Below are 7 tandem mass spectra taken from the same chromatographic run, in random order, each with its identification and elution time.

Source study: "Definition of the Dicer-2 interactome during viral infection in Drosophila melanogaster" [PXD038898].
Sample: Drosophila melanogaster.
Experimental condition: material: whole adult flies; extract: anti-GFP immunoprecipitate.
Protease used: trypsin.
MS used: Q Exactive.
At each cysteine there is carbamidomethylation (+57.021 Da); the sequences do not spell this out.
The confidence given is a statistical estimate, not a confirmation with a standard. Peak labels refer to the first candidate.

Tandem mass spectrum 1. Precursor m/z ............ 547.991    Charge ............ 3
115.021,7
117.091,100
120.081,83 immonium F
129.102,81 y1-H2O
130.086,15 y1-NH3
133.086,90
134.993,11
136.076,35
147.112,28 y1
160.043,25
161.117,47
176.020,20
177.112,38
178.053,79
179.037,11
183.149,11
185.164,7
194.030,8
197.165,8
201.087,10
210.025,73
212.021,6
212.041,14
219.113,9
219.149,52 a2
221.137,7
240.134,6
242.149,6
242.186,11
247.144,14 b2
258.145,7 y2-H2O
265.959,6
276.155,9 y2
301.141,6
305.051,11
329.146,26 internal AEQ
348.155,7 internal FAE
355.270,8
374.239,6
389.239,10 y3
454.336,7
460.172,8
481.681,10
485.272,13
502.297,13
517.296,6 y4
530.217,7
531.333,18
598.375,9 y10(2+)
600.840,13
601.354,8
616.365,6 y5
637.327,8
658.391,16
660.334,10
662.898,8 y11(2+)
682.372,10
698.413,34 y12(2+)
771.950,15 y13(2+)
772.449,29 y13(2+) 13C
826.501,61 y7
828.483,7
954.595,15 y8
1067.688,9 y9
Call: VFAEQLKPLVQLEK
Est. probability: 99%
Next best: none
tR = 120.2 min

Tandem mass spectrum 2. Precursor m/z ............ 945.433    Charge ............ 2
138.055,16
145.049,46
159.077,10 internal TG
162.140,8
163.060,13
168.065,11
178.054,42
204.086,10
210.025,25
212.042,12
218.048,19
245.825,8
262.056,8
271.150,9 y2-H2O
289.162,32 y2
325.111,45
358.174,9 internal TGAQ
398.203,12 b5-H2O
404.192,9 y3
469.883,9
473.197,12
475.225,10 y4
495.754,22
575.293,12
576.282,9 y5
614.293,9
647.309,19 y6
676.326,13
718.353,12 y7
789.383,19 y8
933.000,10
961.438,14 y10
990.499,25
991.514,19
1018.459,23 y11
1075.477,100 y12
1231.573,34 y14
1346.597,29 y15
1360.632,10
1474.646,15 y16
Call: SVTGAQDGVGGGDAAATADNR
Est. probability: 99%
Next best: none
tR = 52.4 min

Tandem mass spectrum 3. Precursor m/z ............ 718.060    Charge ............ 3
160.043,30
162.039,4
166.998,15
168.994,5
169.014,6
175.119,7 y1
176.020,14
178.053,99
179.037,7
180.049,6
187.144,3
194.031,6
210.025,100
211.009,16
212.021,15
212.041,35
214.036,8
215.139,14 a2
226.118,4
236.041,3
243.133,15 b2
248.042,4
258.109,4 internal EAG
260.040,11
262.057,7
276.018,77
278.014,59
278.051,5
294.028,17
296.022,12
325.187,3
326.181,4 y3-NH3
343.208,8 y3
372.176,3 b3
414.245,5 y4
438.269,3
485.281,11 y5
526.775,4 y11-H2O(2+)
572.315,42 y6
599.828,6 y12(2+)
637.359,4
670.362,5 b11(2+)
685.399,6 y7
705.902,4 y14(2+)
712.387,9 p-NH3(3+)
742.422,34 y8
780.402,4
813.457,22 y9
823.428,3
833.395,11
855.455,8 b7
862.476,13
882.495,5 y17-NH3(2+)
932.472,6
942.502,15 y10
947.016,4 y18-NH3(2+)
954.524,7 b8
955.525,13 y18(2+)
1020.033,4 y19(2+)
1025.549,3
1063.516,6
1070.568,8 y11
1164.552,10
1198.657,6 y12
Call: IEEQNKIVKQEAGISAAPAR
Est. probability: 99%
Next best: none
tR = 81.1 min

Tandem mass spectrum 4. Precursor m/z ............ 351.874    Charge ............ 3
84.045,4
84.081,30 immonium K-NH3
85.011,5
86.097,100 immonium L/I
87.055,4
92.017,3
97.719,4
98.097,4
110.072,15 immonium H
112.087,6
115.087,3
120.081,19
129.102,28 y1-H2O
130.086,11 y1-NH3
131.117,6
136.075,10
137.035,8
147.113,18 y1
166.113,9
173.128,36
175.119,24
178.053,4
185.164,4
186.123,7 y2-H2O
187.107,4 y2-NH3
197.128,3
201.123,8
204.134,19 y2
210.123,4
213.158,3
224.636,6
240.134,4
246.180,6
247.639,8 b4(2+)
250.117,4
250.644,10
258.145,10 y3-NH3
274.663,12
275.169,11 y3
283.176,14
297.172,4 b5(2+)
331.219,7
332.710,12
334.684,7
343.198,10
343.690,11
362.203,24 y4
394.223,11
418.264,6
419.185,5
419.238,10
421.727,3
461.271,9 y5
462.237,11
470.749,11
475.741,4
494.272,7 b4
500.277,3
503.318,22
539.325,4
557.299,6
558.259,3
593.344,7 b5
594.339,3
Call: HKLDVVSAGK
Est. probability: 99%
Next best: none
tR = 45.6 min

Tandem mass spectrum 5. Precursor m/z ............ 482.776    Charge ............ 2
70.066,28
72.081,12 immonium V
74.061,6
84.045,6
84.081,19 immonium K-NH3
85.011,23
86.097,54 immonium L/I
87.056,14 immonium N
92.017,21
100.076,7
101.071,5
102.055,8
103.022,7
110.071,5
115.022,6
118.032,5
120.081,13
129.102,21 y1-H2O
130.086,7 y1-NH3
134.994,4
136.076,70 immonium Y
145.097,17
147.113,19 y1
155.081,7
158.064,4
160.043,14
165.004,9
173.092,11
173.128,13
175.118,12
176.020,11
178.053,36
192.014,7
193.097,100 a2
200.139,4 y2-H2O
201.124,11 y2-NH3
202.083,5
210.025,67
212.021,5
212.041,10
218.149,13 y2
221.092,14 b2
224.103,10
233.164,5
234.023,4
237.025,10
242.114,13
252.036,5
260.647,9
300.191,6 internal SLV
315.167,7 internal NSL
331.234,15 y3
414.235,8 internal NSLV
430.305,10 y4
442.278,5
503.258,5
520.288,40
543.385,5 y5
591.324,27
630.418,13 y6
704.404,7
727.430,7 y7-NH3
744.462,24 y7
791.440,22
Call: GYNSLVLAK
Est. probability: 99%
Next best: none
tR = 70.7 min

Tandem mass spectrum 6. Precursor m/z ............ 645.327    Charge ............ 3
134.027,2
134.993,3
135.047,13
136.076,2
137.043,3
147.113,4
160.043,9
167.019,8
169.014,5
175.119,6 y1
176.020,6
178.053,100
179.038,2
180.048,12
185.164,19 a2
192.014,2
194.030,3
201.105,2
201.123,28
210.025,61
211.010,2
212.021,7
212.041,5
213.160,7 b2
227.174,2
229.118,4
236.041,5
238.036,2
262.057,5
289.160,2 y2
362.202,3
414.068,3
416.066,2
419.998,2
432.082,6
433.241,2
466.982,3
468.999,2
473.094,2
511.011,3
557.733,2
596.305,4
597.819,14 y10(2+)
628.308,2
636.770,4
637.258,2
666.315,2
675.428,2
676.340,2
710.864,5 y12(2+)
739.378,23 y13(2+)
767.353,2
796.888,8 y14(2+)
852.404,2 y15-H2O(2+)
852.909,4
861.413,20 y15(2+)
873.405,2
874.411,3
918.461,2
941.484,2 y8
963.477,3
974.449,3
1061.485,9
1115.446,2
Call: VIEDGPEPRPQLQGENR
Est. probability: 99%
Next best: none
tR = 63.4 min

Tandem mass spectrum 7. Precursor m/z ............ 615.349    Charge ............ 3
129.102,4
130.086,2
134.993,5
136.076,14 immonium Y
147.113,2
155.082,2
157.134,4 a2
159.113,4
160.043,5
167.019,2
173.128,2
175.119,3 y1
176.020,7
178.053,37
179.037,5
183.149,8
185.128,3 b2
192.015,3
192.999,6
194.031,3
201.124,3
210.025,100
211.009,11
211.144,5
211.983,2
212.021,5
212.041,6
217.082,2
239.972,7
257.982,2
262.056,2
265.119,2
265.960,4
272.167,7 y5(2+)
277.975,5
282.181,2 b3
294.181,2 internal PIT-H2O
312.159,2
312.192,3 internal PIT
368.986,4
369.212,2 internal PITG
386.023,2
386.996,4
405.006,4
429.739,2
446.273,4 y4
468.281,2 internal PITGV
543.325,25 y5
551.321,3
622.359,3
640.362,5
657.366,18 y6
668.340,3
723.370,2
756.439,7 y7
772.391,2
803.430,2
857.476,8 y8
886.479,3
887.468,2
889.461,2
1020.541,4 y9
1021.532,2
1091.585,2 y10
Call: LAPITGVTAYTVNPGITR
Est. probability: 99%
Next best: none
tR = 111.8 min